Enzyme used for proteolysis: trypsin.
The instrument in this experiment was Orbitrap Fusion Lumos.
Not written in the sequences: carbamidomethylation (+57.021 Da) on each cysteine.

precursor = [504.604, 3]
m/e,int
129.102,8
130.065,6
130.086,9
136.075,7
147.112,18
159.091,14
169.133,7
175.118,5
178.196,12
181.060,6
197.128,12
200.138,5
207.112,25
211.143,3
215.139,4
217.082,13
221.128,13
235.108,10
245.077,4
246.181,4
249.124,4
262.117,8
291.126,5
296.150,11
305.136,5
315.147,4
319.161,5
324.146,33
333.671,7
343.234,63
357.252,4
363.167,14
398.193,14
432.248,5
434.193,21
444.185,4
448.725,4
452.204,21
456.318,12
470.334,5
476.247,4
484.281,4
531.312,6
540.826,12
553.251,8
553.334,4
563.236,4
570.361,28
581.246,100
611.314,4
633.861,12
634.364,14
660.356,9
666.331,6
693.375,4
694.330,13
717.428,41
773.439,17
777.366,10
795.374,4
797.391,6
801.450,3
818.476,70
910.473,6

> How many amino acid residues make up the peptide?
It has 12 residues.

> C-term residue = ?
K, lysine.

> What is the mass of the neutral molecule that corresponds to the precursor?
By the relation M = (m/z − 1.00728) × 3, M is 1510.790 Da.

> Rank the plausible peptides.
HWQEITFNLPVK
How sure: 0.99

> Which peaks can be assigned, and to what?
[(581.246, "b4"), (818.476, "y7"), (343.234, "y3"), (717.428, "y6"), (324.146, "b2"), (570.361, "y5"), (434.193, "b3-H2O"), (452.204, "b3"), (147.112, "y1"), (398.193, "b6^2"), (363.167, "int TFN"), (159.091, "immonium W"), (694.330, "b5"), (221.128, "int TF-CO"), (456.318, "y4"), (197.128, "int PV"), (296.150, "a2"), (777.366, "b6-H2O"), (130.086, "y1-NH3"), (553.251, "a4"), (262.117, "int FN"), (129.102, "y1-H2O"), (169.133, "int PV-CO"), (666.331, "a5"), (291.126, "b4^2"), (246.181, "y2"), (249.124, "int TF"), (563.236, "b4-H2O"), (215.139, "int IT"), (444.185, "int WQE"), (476.247, "int ITFN"), (795.374, "b6"), (553.334, "y5-NH3"), (315.147, "int WQ"), (801.450, "y7-NH3"), (211.143, "int LP")]

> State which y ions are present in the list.
y1, y2, y3, y4, y5, y6 and y7.

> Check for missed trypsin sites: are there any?
None present.

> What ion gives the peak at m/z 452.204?
It is b3 at m/z 452.204: the first 3 residues (HWQ), charge 1+.